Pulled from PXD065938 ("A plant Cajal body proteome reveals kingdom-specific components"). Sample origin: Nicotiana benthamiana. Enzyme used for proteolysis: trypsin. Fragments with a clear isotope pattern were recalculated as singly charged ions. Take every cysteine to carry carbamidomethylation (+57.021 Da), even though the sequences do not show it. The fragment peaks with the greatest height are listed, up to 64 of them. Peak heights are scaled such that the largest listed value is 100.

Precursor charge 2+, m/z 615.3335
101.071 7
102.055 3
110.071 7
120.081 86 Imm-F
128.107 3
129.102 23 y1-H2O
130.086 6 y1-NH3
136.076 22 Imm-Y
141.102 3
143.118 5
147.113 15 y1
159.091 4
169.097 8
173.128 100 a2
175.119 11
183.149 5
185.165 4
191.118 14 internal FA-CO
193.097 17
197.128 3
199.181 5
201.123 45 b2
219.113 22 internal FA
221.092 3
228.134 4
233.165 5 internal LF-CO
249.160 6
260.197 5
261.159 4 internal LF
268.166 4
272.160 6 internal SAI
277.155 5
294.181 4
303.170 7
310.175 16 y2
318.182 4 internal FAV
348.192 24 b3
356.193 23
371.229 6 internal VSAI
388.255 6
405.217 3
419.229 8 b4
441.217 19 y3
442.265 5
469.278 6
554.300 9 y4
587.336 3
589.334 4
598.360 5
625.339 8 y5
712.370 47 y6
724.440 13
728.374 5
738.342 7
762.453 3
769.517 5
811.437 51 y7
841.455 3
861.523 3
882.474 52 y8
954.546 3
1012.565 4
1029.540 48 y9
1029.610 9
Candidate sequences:
  SLFAVSAIMYK	secure, 99%
PTMs: none; Backbone bonds with an ion: 9 of 10; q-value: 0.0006